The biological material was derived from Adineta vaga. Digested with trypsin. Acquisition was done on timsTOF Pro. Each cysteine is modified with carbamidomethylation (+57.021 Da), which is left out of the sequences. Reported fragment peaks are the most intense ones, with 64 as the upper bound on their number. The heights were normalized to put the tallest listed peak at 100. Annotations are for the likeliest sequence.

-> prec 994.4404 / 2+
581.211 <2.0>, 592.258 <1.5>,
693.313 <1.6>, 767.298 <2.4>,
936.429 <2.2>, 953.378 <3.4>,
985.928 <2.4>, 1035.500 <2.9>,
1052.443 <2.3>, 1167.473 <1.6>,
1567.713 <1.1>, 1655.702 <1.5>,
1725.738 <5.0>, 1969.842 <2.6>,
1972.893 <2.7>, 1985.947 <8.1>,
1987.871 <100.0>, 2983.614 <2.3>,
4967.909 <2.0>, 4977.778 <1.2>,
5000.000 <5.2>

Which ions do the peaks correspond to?
| m/z | ion |
|---|---|
| 581.211 | y4 |
| 767.298 | y5 |
| 953.378 | y6 |
| 1052.443 | y7 |
| 1167.473 | y8 |
| 1725.738 | y13 |
| 592.258 | b5 |
| 693.313 | b6 |
| 936.429 | b8 |
| 1035.500 | b9 |
| 1567.713 | b12 |
| 985.928 | parent-17^2 |
| 1987.871 | parent |

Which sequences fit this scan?
YVAEETKDVWWCNCK, almost certain, 99%

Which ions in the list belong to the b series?
b5, b6, b8, b9 and b12.

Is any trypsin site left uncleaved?
Cleavage was missed after K7, for a total of 1.

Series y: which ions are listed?
y4, y5, y6, y7, y8 and y13.

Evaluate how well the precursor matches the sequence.
The theoretical m/z is 994.4375, which gives an error of +2.9 ppm.